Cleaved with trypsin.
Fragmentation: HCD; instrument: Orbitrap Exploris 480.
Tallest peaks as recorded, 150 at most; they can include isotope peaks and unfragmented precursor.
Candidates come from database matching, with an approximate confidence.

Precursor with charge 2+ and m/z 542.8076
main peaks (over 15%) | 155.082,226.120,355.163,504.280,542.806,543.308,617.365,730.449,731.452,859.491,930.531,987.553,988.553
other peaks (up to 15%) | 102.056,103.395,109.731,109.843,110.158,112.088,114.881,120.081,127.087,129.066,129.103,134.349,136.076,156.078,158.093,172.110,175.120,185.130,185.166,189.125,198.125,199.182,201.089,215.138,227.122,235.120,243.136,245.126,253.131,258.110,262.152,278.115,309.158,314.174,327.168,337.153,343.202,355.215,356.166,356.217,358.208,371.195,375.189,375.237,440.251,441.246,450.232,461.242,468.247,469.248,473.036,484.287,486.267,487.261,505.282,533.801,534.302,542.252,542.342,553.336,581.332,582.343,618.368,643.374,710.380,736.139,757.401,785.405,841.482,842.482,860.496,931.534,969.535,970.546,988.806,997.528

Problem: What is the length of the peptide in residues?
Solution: It contains 10 residues.

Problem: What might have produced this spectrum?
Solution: PGAELIELSR
Assignment confidence: 99%

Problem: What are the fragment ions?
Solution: y1 (175.120) | y2 (262.152) | y3 (375.237) | y4 (504.280) | y5 (617.365) | y6 (730.449) | y7 (859.491) | y8 (930.531) | y9 (987.553) | b2 (155.082) | b3 (226.120) | b4 (355.163) | b5 (468.247) | b6 (581.332) | b7 (710.380) | y1-NH3 (158.093) | y2-NH3 (245.126) | y3-NH3 (358.208) | y4-H2O (486.267) | y7-H2O (841.482) | y9-H2O (969.535) | b4-H2O (337.153) | b5-H2O (450.232) | a2 (127.087) | a3 (198.125) | a4 (327.168) | a5 (440.251) | a6 (553.336) | parent-H2O++ (533.801) | parent++ (542.806) | GA internal (129.066) | AE internal (201.089) | EL-CO internal (215.138) | EL internal (243.136) | GAE internal (258.110) | AEL internal (314.174) | GAEL internal (371.195) | imm(E) (102.056) | imm(R-NH3) (112.088) | b3 isotope (227.122) | b4 isotope (356.166) | b5 isotope (469.248) | y4 isotope (505.282) | parent-H2O++ isotope (534.302) | parent++ isotope (543.308) | y5 isotope (618.368) | y6 isotope (731.452) | y7-H2O isotope (842.482) | y7 isotope (860.496) | y8 isotope (931.534) | y9-H2O isotope (970.546) | y9 isotope (988.553)

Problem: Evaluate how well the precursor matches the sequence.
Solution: +7.6 ppm, based on a calculated m/z of 542.8035.

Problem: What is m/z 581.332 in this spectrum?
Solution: For m/z 581.332, the assignment is b6: the first 6 residues (PGAELI), charge 1+.

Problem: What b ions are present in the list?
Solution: b2, b3, b4, b5, b6 and b7.

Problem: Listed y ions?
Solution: y1, y2, y3, y4, y5, y6, y7, y8 and y9.